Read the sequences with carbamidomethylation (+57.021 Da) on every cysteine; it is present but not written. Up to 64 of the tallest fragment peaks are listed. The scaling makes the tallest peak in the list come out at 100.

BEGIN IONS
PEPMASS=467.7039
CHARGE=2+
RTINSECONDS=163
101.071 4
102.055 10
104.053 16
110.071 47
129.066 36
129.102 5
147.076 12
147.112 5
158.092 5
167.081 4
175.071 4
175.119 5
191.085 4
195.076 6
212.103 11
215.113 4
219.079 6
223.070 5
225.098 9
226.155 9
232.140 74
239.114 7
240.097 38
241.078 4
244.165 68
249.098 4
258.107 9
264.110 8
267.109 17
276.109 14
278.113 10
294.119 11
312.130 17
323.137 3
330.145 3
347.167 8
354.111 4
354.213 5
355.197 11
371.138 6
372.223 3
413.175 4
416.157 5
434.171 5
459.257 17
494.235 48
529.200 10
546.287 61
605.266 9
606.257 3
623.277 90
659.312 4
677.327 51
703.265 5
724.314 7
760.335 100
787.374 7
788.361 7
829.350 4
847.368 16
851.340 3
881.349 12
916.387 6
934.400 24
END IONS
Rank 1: SSHEFDGR
Chance of being right: 99%
Chemical formula: C38H55N13O15; Monoisotopic mass: 933.3941 Da; Mass error: -0.9 ppm; Matched intensity: 53%; Bond coverage: 7 of 7
Assigned peaks: {"102.055": "imm. E", "110.071": "imm. H", "147.076": "a2", "158.092": "y1-NH3", "175.071": "b2", "175.119": "y1", "215.113": "y2-NH3", "225.098": "internal SH", "232.140": "y2", "239.114": "internal HE-CO", "249.098": "internal HE-H2O", "267.109": "internal HE", "294.119": "b3-H2O", "312.130": "b3", "347.167": "y3", "494.235": "y4", "529.200": "internal HEFD", "605.266": "y5-H2O", "606.257": "y5-NH3", "623.277": "y5", "703.265": "b6", "760.335": "y6", "829.350": "y7-H2O", "847.368": "y7", "934.400": "p"}

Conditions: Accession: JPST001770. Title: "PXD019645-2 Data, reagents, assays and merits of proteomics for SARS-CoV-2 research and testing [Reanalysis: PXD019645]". Digestion of the proteins employed trypsin. Source instrument: Orbitrap Fusion Lumos.